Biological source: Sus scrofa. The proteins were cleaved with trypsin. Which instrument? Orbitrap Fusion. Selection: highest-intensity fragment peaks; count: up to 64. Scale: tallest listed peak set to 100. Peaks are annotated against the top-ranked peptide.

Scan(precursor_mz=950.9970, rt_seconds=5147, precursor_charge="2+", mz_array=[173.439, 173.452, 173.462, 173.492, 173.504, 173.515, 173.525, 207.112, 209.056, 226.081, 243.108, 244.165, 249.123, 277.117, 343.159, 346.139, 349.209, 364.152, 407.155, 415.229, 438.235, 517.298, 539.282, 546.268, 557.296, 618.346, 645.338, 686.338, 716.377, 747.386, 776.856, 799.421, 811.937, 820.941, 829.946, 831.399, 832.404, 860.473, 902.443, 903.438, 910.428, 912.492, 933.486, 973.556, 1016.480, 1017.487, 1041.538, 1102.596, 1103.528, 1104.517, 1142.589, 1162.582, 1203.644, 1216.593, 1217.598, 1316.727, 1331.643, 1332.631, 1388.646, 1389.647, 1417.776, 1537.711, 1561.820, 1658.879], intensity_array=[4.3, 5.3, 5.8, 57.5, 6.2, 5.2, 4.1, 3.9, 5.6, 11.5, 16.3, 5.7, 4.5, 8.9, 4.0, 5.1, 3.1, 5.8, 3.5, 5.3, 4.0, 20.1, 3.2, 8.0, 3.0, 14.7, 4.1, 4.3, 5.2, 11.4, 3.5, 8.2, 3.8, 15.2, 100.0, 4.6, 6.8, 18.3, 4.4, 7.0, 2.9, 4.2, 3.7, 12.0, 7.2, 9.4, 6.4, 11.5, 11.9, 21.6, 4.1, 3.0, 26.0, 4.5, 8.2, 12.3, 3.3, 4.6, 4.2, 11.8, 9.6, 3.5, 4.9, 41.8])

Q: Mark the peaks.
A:
349.209 y3 +TTK
517.298 y5 +PA
618.346 y6 +T
747.386 y7 +E
860.473 y8 +L
973.556 y9 +I
1102.596 y10 +E
1203.644 y11 +T
1316.727 y12 +L
1417.776 y13 +T
1561.820 y15 +GS
1658.879 y16 +P
829.946 y16²⁺
243.108 b2 +NQ
820.941 y16-H2O²⁺
226.081 b2-NH3
910.428 b9-H2O
343.159 int. PGST
557.296 int. PGSTLT

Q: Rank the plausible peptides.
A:
  NQPGSTLTEILETPATTK (confident)

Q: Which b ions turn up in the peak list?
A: b2.

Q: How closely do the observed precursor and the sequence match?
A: Expected m/z 950.9967; deviation +0.3 ppm.